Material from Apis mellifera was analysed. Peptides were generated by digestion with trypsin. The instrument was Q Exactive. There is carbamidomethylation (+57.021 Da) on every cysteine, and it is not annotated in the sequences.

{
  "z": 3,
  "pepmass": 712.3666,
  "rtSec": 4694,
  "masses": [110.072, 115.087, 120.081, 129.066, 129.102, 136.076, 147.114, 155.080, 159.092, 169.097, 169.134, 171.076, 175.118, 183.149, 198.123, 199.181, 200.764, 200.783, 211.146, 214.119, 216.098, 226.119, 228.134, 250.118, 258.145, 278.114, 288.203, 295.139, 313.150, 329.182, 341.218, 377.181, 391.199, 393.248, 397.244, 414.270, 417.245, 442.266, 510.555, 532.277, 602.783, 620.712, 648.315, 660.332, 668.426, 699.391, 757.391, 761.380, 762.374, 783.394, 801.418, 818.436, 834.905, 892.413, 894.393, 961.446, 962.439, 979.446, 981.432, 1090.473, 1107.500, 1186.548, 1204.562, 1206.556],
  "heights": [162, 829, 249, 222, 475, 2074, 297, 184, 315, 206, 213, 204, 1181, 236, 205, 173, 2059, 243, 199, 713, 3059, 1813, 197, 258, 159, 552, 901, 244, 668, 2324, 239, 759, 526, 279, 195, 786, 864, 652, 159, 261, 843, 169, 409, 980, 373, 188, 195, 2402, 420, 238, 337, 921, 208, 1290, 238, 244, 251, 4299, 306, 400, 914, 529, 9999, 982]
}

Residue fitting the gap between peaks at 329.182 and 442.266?
Observed difference: 113.084. Matching residue: leucine or isoleucine (L/I). Residue mass: 113.084.

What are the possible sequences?
TNLIVNYLPQSMTQDEIR [99%]

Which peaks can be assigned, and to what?
y1 +R: 175.118
y2 +I: 288.203
y3 +E: 417.245
y4 +D: 532.277
y5 +Q: 660.332
y6 +T: 761.380
y7 +M: 892.413
y8 +S: 979.446
y9 +Q: 1107.500
y10 +P: 1204.562
y10^2: 602.783
b2 +TN: 216.098
b3 +L: 329.182
b4 +I: 442.266
b7 +VNY: 818.436
y8-H2O: 961.446
y9-NH3: 1090.473
y10-H2O: 1186.548
b7-NH3: 801.418
a4: 414.270
internal LP-CO: 183.149
internal PQ-CO: 198.123
internal LP: 211.146
internal VN: 214.119
internal PQ: 226.119
internal NL: 228.134
internal NY-CO: 250.118
internal NY: 278.114
internal PQS-H2O: 295.139
internal PQS: 313.150
internal NLI: 341.218
internal VNY: 377.181
internal NYL: 391.199
immonium Y: 136.076

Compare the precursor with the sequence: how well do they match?
The calculated m/z is 712.3649, so the error is +2.4 ppm.